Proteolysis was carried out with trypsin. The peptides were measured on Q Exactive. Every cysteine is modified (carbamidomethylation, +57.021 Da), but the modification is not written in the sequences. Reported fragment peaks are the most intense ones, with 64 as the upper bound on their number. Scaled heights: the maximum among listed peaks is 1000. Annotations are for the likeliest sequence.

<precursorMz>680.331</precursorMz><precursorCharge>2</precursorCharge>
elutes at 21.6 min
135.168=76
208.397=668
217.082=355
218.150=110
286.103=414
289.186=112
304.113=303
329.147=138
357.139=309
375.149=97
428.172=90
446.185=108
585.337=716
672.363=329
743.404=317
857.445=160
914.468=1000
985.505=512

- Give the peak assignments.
  218.150 is y2+ | 289.186 is y3+ | 585.337 is y6+ | 672.363 is y7+ | 743.404 is y8+ | 857.445 is y9+ | 914.468 is y10+ | 985.505 is y11+ | 217.082 is b2+ | 304.113 is b3+ | 375.149 is b4+ | 446.185 is b5+ | 286.103 is b3-H2O+ | 357.139 is b4-H2O+ | 428.172 is b5-H2O+

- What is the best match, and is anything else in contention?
  TDSAAGNASPQAAAK
Probability: 0.99

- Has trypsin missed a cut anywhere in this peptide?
  No, none.

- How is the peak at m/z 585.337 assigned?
  m/z 585.337 = y6+; the last 6 residues (PQAAAK), charge 1+.

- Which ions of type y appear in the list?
  y2, y3, y6, y7, y8, y9, y10 and y11.

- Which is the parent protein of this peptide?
  Prealbumin-like fold domain-containing protein (RAM_41670, A0A9R0P5Q8), residues 238 to 252.